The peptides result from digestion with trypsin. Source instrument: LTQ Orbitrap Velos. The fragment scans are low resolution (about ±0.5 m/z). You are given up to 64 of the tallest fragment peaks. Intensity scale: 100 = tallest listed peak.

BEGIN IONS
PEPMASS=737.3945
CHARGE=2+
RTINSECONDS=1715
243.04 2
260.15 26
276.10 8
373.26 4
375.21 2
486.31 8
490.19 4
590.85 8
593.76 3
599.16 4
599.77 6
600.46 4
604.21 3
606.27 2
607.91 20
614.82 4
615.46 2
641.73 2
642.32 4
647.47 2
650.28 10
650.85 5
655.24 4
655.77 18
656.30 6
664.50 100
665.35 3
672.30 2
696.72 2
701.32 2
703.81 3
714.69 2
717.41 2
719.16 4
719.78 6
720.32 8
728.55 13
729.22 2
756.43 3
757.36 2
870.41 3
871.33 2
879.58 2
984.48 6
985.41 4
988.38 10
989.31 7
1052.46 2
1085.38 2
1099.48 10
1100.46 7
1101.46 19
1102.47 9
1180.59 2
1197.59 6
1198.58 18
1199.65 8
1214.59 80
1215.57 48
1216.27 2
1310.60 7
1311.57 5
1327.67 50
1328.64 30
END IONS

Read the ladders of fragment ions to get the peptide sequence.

Precursor neutral mass is 1472.774 Da (m/z 737.3945, charge state 2+).

For the y series, read from the C-terminus and start from water plus a proton (19.018):
y2 260.15: +241.13 = a gap (could be K/Q + L/I, in either order)
y3 373.26: +113.11 = L/I
y4 486.31: +113.05 = L/I
y5 642.32: +156.01 = R
y6 756.43: +114.11 = N
y7 870.41: +113.98 = N
y8 984.48: +114.07 = N
y9 1099.48: +115.00 = D
y10 1198.58: +99.10 = V
Interval from the last y ion to the full peptide (MH+): 275.20 = a gap (could be F + K/Q, or K/Q + M(+15.99), in either order)

Beginning at a proton (1.007), read the b ions from the N-terminus:
b2 276.10: +275.09 = a gap (could be F + K/Q, or K/Q + M(+15.99), in either order)
b3 375.21: +99.11 = V
b4 490.19: +114.98 = D
b5 604.21: +114.02 = N
b? 988.38: +384.17 = a gap, left open
b? 1101.46: +113.08 = L/I
b? 1214.59: +113.13 = L/I
b? 1327.67: +113.08 = L/I
Remainder from the last b ion to MH+ minus water: 128.10 = K/Q

From these steps alone: [275.09 Da]VDNNNRLLL(K/Q). Each L may be isoleucine.

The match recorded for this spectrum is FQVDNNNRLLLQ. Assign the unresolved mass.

The gap of 275.09 is FQ, calculated 275.127.
Its calculated mass is 1472.774 Da, and the precursor gives 1472.774.

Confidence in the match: 0.99
Peak identities:
- y2, 260.15
- b2, 276.10
- y3, 373.26
- b3, 375.21
- y4, 486.31
- b4, 490.19
- y10-18^2, 590.85
- y10^2, 599.77
- b5, 604.21
- b10^2, 607.91
- y5, 642.32
- p-18^2, 728.55
- y6, 756.43
- y7, 870.41
- y7 isotope, 871.33
- y8, 984.48
- y8 isotope, 985.41
- b8, 988.38
- b8 isotope, 989.31
- y9, 1099.48
- y9 isotope, 1100.46
- b9, 1101.46
- b9 isotope, 1102.47
- y10-18, 1180.59
- b10-17, 1197.59
- y10, 1198.58
- y10 isotope, 1199.65
- b10, 1214.59
- b10 isotope, 1215.57
- b11-17, 1310.60
- b11-17 isotope, 1311.57
- b11, 1327.67
- b11 isotope, 1328.64